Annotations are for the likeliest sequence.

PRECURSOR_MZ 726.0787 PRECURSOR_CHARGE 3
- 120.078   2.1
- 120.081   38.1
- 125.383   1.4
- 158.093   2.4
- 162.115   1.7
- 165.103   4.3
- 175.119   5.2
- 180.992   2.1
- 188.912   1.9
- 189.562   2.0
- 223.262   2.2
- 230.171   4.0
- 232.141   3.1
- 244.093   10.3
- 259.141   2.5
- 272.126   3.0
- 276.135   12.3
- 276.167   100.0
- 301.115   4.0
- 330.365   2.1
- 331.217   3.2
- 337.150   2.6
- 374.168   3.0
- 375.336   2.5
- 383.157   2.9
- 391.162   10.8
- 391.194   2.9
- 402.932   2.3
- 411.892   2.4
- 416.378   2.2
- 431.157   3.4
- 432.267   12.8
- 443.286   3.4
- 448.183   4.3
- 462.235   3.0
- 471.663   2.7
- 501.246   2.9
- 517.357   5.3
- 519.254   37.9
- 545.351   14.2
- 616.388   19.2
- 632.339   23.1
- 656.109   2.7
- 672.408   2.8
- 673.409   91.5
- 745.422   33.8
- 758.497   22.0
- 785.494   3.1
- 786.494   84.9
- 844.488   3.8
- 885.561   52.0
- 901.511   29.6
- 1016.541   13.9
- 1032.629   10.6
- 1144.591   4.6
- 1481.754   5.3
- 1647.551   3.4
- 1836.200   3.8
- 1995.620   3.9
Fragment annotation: 120.08 -> F immonium, 158.09 -> y1-NH3, 175.12 -> y1, 230.17 -> tag ion, 244.09 -> int(QD), 259.14 -> y2-NH3, 272.13 -> int(DGV), 276.14 -> int(FQ), 276.17 -> y2, 301.12 -> int(QDG), 331.22 -> b1, 374.17 -> y3-NH3, 391.16 -> int(FQD), 391.19 -> y3, 432.27 -> b2, 448.18 -> int(FQDG), 462.24 -> y4, 501.25 -> y5-H2O, 517.36 -> a3, 519.25 -> y5, 545.35 -> b3, 616.39 -> b4, 632.34 -> y6, 673.41 -> b5, 745.42 -> y7, 758.50 -> a6, 786.49 -> b6, 844.49 -> y8, 885.56 -> b7, 901.51 -> y9, 1016.54 -> y10, 1032.63 -> b8, 1144.59 -> y11
Assignment: [+229.1629]-TTIAGLVFQDGVILGADTR - secure, 99%
Mods: a TMT 6/10/11-plex tag on the N-terminus | Theoretical neutral mass: 2175.2102 Da | Error: +1.9 ppm | Matched intensity: 90% | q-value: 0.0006 | Taxon: Homo sapiens | Cleavage: one end was not made by the enzyme

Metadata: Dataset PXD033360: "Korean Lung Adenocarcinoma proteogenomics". The analysed material came from Homo sapiens. Experimental condition: material: lung tissue; clinical group: never-smoker lung adenocarcinoma without EGFR or ALK alteration; extract: tryptic peptides, high-pH reversed-phase fraction, global proteome; fraction: 14. Enzymatic digestion was performed using trypsin. Precursors were fragmented using HCD; instrument: Q Exactive.